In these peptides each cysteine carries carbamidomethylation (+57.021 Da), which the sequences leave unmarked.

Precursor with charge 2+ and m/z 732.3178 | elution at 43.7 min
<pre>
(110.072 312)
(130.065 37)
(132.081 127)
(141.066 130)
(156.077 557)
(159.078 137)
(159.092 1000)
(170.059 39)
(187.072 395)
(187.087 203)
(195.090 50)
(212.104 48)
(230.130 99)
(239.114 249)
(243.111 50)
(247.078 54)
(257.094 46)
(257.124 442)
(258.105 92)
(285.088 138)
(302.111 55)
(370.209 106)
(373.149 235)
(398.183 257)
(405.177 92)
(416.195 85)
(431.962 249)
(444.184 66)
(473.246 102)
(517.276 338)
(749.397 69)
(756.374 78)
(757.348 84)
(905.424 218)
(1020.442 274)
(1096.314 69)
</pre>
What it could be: {"ADAWDMQEFITH": "99%"}
Elemental formula: C65H90N16O21S; Intensity explained: 73%; Backbone bonds with an ion: 8 of 11; Organism: Homo sapiens
Assignments: 156.077 is y(1) +H; 257.124 is y(2) +T; 370.209 is y(3) +I; 517.276 is y(4) +F; 905.424 is y(7) +MQE; 1020.442 is y(8) +D; 187.072 is b(2) +AD; 258.105 is b(3) +A; 444.184 is b(4) +W; 239.114 is y(2)-18; 756.374 is y(6)-18; 757.348 is y(6)-17; 159.078 is a(2); 416.195 is a(4); 302.111 is internal WD; 373.149 is internal DAW; 405.177 is internal QEF; 110.072 is imm H; 159.092 is imm W

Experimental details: The sample was taken from Homo sapiens. Peptides were fragmented with HCD.